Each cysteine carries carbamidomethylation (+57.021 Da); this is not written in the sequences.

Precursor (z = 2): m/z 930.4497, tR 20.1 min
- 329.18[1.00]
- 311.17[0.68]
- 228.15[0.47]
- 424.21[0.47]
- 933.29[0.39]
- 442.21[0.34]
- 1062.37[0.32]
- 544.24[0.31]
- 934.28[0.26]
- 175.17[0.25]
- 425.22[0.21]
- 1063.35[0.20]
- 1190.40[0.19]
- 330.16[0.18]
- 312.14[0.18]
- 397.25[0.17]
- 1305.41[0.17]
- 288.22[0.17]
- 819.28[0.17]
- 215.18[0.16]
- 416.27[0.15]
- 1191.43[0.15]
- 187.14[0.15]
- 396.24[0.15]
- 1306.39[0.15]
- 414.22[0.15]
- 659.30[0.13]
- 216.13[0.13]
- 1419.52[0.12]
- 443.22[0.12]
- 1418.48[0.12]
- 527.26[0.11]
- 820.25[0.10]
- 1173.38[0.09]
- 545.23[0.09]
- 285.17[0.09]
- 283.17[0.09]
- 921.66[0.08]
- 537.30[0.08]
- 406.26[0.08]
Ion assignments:
mz,ion
175.17,y_1+
288.22,y_2+
416.27,y_3+
544.24,y_4+
659.30,y_5+
819.28,y_6+
933.29,y_7+
1062.37,y_8+
1190.40,y_9+
1305.41,y_10+
1418.48,y_11+
228.15,b_2+
329.18,b_3+
442.21,b_4+
311.17,b_3-H2O+
424.21,b_4-H2O+
537.30,b_5-H2O+
414.22,a_4+
527.26,a_5+ or y_4-NH3+
921.66,p-H2O++
443.22,b_4+ isotope
545.23,y_4+ isotope
820.25,y_6+ isotope
934.28,y_7+ isotope
1063.35,y_8+ isotope
1191.43,y_9+ isotope
1306.39,y_10+ isotope
1419.52,y_11+ isotope
Assignment: LNTIIDQENCDQQLR (prob. 99%)
Modified residues: only the fixed ones | Formula: C75H126N24O29S | Calculated monoisotopic mass: 1858.8843 Da | Precursor error: +0.3 ppm | Intensity explained: 80% | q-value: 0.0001 | Taxon: Drosophila melanogaster

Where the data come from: Organisms in this study: Drosophila melanogaster and Homo sapiens. Experimental condition: strain: S2. The peptides result from digestion with trypsin. Instrument for these spectra: Orbitrap Fusion. Expect fragment mass errors of up to 0.5 m/z.